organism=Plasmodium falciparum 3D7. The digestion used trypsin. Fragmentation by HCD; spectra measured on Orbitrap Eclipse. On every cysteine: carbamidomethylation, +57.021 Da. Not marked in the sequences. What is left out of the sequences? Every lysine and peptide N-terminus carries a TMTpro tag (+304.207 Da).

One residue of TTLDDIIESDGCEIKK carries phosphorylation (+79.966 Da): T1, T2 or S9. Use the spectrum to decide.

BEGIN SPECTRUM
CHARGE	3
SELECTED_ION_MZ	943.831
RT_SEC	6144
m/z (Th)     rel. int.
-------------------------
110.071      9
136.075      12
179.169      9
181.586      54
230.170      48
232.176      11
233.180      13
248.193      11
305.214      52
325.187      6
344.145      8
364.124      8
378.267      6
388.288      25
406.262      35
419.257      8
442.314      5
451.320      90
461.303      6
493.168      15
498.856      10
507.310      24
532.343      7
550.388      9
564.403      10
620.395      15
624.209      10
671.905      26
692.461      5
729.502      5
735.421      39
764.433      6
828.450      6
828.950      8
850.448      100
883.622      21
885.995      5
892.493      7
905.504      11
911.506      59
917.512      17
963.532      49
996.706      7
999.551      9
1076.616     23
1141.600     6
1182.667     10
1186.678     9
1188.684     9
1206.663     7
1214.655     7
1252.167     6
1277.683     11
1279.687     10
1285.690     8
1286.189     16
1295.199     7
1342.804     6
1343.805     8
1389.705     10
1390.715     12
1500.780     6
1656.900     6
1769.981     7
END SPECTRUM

Position of the modification: S9. Written out: TTLDDIIES[Phospho]DGCEIKK. Ion(s) b_4 at 735.421, b_5 at 850.448 and b_6 at 963.532: match for S9, no match for T2. When tested against b_4 at 735.421, b_5 at 850.448 and b_6 at 963.532, the placement at S9 holds and the placement at T1 does not.

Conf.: confident
Matched peaks: 305.214: whole tag | 344.145: internal LDD | 378.267: a_1 | 406.262: b_1 | 442.314: y_2 2+ | 451.320: y_1 | 498.856: y_3 2+ | 507.310: b_2 | 620.395: b_3 | 671.905: y_6 2+ | 735.421: b_4 | 828.450: y_9-H3PO4 2+ | 828.950: y_9-H3PO4 2+ M+1 | 850.448: b_5 | 883.622: y_2 | 963.532: b_6 | 996.706: y_3 | 1076.616: b_7 | 1342.804: y_6 | 1343.805: y_6 M+1 | 1389.705: b_10-H3PO4 | 1390.715: b_10-H3PO4 M+1